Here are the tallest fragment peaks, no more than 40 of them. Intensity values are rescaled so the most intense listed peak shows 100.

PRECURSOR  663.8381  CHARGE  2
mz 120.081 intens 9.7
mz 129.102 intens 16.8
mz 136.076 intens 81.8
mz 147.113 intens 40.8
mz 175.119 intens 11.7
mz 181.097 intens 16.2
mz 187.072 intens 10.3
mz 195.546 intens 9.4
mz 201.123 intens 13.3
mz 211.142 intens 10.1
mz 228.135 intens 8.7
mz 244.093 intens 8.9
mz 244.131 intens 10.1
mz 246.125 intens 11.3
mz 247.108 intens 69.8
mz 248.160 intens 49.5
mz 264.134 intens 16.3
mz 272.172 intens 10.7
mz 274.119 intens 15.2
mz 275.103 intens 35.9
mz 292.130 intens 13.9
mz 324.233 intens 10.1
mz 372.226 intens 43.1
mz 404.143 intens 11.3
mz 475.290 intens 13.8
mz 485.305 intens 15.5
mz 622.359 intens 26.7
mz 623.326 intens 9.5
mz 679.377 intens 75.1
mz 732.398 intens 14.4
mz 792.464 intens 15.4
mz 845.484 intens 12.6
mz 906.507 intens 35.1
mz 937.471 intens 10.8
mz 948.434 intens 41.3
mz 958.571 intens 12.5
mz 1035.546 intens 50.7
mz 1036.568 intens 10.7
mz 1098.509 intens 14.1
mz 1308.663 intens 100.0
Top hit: QYENLGFNLTK (prob. 99%)
Modified residues: none
Elemental formula: C60H91N15O19
Calculated mass: 1325.6616 Da
Mass error: +0.1 ppm
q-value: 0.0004
Protein: Cytosolic purine 5'-nucleotidase isoform X1 (LOC113497953, A0A7E5VZ43)
Location: 118-128
Termini: one end was not made by the enzyme
Stretches of unproven order: Q1-Y2, N8-L9
Assigned peaks: 120.081 immonium F | 129.102 y1-H2O | 136.076 immonium Y | 147.113 y1 | 228.135 internal NL | 244.093 internal EN | 248.160 y2 | 264.134 a2 | 274.119 b2-H2O | 275.103 b2-NH3 | 292.130 b2 | 404.143 b3-NH3 | 475.290 y4 | 622.359 y5 | 679.377 y6 | 792.464 y7 | 906.507 y8 | 948.434 b8-H2O | 1035.546 y9

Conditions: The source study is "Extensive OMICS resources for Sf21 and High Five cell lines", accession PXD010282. Organisms in this study: Spodoptera frugiperda and Trichoplusia ni. Experimental condition: strain: High Five; material: cells; extract: tryptic peptides, high pH reversed-phase prefractionated; method: MaxQuant Andromeda peak list, HCD FTMS. Proteins were subjected to digestion with trypsin. These are deconvoluted peaks, so an ion of higher charge, the precursor included, can appear at its 1+ m/z.